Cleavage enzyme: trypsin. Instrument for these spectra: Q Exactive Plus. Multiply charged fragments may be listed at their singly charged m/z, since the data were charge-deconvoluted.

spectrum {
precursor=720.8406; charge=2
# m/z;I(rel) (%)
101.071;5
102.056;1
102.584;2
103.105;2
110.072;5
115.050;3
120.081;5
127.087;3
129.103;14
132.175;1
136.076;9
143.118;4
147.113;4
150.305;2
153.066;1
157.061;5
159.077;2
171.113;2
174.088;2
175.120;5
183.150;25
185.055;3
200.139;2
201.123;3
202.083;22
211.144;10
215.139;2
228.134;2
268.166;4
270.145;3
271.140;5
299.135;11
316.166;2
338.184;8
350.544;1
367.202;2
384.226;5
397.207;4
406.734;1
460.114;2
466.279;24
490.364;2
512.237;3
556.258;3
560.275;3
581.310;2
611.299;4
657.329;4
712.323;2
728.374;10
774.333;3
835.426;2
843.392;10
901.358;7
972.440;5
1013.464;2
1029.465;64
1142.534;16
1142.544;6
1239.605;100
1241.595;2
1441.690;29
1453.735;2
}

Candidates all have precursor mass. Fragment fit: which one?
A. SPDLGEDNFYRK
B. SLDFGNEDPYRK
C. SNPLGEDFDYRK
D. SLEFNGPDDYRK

Best fit: C
Matching the b and y ions to the spectrum gives 2 for A, 3 for B, 11 for C and 5 for D.

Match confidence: confident, 99%
Identified fragments: 1239.605 (y10), 1029.465 (y8), 183.150 (internal PL-CO), 466.279 (y3), 202.083 (b2), 129.103 (y1-H2O), 299.135 (b3), 728.374 (y5), 843.392 (y6), 211.144 (internal PL), 136.076 (imm. Y), 1142.544 (y9), 120.081 (imm. F), 972.440 (y7), 271.140 (a3), 143.118 (internal LG-CO), 268.166 (internal PLG), 147.113 (y1), 611.299 (y10-H2O++), 397.207 (internal PLGE), 185.055 (b2-NH3), 512.237 (internal PLGED), 171.113 (internal LG), 712.323 (prec-NH3++), 174.088 (a2), 581.310 (y4), 102.056 (imm. E)